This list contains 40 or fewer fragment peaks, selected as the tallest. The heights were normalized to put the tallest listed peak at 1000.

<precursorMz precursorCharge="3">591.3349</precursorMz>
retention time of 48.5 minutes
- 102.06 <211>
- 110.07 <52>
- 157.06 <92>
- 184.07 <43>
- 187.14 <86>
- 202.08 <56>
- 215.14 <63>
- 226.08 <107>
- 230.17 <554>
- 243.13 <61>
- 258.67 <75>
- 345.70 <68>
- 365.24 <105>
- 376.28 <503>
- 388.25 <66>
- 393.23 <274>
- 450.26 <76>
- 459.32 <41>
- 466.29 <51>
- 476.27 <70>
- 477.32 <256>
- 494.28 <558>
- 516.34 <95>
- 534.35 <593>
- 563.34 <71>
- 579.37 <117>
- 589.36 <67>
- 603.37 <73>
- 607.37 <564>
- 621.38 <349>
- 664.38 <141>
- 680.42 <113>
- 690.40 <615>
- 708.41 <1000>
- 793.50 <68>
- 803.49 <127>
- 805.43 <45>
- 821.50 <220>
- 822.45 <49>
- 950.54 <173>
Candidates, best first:
1. [+229.1629]-YTLTLENSSGTK[+229.1629] [probable]
2. [+229.1629]-YTLTLESNSGTK[+229.1629] [outside chance]
Formula: C72[13C]8H132N16[15N]2O26
Theoretical neutral mass: 1770.9769 Da
Share of listed intensity explained: 92%
Neutral mass: 1770.983 Da
Order taken from the database: N7-S8
Explained peaks for the first candidate:
m/z 708.41: b4
m/z 690.40: b4-H2O
m/z 534.35: y3
m/z 607.37: b3
m/z 494.28: b2
m/z 230.17: cleaved tag
m/z 376.28: y1
m/z 621.38: y4
m/z 393.23: b1
m/z 477.32: y2
m/z 821.50: b5
m/z 102.06: Imm-E
m/z 950.54: b6
m/z 803.49: b5-H2O
m/z 579.37: a3
m/z 680.42: a4
m/z 365.24: a1
m/z 516.34: y3-H2O
m/z 187.14: internal TL-CO
m/z 258.67: y3-H2O++
m/z 603.37: y4-H2O
m/z 476.27: b2-H2O
m/z 793.50: a5
m/z 345.70: y5-H2O++
m/z 589.36: b3-H2O
m/z 215.14: internal TL
m/z 243.13: internal LE
m/z 202.08: internal NS
m/z 466.29: a2
m/z 822.45: y6
m/z 805.43: y6-NH3
m/z 184.07: internal NS-H2O
m/z 459.32: y2-H2O

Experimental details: In terms of species, the sample is from Mus musculus. Proteolysis: trypsin. Instrument | Q Exactive HF.